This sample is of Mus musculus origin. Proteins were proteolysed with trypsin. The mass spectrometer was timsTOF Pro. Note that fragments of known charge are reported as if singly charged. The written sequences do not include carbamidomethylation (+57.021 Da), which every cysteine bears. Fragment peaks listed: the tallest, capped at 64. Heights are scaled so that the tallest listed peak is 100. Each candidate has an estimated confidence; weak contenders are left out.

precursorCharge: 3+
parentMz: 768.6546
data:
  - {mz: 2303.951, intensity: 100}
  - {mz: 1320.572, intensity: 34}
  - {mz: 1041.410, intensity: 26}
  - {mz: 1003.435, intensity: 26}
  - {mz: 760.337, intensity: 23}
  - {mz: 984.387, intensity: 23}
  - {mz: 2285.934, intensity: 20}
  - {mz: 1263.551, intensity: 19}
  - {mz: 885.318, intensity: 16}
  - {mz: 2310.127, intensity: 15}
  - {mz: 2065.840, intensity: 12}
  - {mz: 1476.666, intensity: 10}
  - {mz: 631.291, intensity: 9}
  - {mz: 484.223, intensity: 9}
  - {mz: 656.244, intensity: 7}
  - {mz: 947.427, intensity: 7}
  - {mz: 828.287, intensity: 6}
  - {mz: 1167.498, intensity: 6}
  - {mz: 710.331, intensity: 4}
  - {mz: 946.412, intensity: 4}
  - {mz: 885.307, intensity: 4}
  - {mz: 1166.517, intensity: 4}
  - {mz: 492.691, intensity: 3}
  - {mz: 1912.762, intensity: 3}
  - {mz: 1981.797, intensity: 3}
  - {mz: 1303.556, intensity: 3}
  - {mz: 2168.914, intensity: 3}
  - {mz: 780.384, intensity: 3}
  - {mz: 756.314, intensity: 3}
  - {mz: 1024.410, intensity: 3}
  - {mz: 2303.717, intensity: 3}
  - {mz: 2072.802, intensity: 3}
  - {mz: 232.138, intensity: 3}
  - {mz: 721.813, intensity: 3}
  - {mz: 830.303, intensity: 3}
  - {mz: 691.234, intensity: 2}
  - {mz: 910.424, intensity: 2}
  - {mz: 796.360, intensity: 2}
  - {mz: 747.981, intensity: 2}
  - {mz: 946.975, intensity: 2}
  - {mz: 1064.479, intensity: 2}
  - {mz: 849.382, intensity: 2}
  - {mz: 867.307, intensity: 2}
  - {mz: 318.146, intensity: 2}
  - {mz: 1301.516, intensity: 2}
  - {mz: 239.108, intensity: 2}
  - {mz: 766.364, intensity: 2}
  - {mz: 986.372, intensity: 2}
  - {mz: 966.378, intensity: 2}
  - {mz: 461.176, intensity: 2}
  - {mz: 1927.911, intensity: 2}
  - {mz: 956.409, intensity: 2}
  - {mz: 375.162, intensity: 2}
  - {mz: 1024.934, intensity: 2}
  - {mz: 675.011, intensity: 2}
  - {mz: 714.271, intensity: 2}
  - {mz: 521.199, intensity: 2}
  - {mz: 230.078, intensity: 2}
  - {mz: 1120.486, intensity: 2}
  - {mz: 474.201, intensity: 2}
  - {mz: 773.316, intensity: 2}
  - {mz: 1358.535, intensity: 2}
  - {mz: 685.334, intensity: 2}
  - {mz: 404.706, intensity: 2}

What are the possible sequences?
HTCEQGDGVGPYGWEFHDGR
Probability: 99%

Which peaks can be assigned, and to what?
230.078,GDG internal
232.138,y(2)+
318.146,GPY internal
375.162,GPYG internal
484.223,y(4)+
492.691,b(9)++
521.199,b(10)++
631.291,y(5)+
656.244,b(5)+
710.331,y(12)++
760.337,y(6)+
796.360,y(14)++
828.287,b(7)+
867.307,b(8)-H2O+
885.318,b(8)+
946.412,y(7)+
966.378,b(9)-H2O+
984.387,b(9)+
1003.435,y(8)+
1024.410,y(18)-H2O++
1041.410,b(10)+
1166.517,y(9)+
1263.551,y(10)+
1301.516,b(12)+
1303.556,y(11)-NH3+
1320.572,y(11)+
1358.535,b(13)+
1476.666,y(13)+
2065.840,y(18)+
2072.802,b(18)+
2303.951,prec+

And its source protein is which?
Mannosyl-oligosaccharide glucosidase (Mogs, Q80UM7), residues 134 to 153.

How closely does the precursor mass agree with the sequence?
The error is -1.3 ppm, given a calculated m/z of 768.6556.

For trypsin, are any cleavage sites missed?
Zero missed sites.

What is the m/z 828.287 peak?
What appears at m/z 828.287 is b(7)+, namely the first 7 residues (HTCEQGD), charge 1+.